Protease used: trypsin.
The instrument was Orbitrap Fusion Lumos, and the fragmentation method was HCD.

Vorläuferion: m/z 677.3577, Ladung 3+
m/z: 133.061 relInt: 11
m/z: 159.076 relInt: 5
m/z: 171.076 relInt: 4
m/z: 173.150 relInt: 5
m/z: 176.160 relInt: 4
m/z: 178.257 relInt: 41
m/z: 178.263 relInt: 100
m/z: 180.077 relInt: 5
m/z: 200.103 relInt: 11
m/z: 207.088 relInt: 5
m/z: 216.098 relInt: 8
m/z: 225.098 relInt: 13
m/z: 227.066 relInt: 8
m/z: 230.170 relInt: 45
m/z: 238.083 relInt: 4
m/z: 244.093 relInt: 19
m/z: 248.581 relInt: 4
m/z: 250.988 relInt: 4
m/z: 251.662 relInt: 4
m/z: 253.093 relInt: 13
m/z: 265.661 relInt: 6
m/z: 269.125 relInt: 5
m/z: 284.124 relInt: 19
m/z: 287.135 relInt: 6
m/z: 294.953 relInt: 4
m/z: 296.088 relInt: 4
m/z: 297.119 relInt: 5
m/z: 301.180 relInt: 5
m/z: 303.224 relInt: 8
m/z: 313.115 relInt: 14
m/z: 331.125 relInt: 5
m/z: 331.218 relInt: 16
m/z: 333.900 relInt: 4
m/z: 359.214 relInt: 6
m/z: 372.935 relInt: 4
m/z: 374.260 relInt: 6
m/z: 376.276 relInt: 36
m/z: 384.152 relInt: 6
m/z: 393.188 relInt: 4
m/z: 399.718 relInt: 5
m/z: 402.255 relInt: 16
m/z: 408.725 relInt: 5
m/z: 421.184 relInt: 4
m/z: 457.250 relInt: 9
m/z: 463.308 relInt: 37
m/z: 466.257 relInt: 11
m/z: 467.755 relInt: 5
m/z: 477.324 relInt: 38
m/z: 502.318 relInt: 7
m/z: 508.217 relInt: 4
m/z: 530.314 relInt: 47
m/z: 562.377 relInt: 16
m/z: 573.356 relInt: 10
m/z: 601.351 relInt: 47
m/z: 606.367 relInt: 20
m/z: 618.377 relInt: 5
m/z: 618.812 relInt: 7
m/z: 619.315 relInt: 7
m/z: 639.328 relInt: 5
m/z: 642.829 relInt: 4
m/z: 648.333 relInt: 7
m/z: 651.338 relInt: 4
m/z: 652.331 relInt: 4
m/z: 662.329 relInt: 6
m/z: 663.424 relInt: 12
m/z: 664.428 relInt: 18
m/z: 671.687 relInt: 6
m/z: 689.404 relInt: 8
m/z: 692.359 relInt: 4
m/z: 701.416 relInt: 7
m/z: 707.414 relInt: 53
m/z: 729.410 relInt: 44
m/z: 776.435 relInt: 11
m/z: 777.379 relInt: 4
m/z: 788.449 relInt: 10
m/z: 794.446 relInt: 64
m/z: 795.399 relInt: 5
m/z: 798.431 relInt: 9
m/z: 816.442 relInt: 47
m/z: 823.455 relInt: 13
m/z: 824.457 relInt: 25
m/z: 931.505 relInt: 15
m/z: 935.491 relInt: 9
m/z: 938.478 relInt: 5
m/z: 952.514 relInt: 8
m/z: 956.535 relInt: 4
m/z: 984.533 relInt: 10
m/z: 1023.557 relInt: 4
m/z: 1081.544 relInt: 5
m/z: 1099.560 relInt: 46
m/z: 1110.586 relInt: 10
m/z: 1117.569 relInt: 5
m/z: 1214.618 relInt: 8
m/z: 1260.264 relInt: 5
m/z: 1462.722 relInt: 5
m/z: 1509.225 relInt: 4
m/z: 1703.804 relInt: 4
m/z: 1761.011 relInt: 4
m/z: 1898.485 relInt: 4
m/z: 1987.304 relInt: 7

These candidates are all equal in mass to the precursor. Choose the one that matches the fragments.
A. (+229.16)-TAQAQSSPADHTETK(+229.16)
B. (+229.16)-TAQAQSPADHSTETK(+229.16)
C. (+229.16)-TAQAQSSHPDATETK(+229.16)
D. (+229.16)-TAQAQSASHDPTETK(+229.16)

Result: B, (+229.16)-TAQAQSPADHSTETK(+229.16). Matched b and y ions per candidate: 14 for A, 20 for B, 14 for C and 14 for D.

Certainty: near certain
Interpreted peaks: y5 794.45; y4 707.41; b3 530.31; b4 601.35; b6 816.44; b9 1099.56; whole tag 230.17; b5 729.41; y2 477.32; y1 376.28; y3 606.37; int PAD 284.12; b2 402.26; b1 331.22; y6 931.51; int DH 253.09; int HS 225.10; int AQ 200.10; y5-H2O 776.44; y6++ 466.26; b8 984.53; a4 573.36; a6 788.45; y6-H2O++ 457.25; b6-H2O 798.43; int QS 216.10; y4-H2O 689.40; y9 1214.62; a1 303.22; a5 701.42; b10++ M+1 619.32; a3 502.32; b10++ 618.81; b11++ 662.33; parent-NH3+++ 671.69; int AQS 287.14; a2 374.26; y8 1117.57; int HS-H2O 207.09; b9-H2O 1081.54; int AQS-H2O 269.13; a8 956.54; int PADH 421.18; int PADHS 508.22; b13++ 777.38